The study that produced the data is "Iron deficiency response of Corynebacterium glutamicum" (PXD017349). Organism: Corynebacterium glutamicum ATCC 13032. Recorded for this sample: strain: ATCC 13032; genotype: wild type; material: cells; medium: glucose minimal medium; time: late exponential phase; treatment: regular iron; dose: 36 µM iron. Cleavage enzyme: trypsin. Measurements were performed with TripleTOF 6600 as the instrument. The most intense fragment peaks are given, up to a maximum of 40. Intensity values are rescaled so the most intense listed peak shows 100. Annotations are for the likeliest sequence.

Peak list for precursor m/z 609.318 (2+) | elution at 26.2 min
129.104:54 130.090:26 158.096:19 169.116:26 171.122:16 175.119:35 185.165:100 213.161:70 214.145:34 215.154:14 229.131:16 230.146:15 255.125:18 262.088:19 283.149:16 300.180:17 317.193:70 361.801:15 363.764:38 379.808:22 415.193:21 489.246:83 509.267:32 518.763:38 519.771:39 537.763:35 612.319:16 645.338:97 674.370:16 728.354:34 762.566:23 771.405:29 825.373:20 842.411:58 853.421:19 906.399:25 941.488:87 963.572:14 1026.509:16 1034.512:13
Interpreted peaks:
m/z 175.119: y1 +R
m/z 317.193: y3 +AA
m/z 489.246: y5 +GD
m/z 645.338: y7 +GV
m/z 906.399: y9 +NM[Oxidation]
m/z 213.161: b2 +IV
m/z 229.131: y2-NH3
m/z 415.193: y4-NH3
m/z 842.411: y9-CH4SO
m/z 941.488: y10-CH4SO
m/z 612.319: b6-H2O
m/z 1026.509: b11-NH3
m/z 185.165: a2
m/z 262.088: internal NM[Oxidation]
Proposed peptide: IVVNM[Oxidation]GVGDAAR (confidence 0.99)
Modifications: oxidation on M5 | Chemical formula: C50H88N16O17S | Monoisotopic mass: 1216.6234 Da | Intensity explained: 53% | Backbone bonds with an ion: 6 of 11 | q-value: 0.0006 | Taxon: Corynebacterium glutamicum | Order not fixed by the main ion series: I1-V2, N4-M5, G6-V7, G8-D9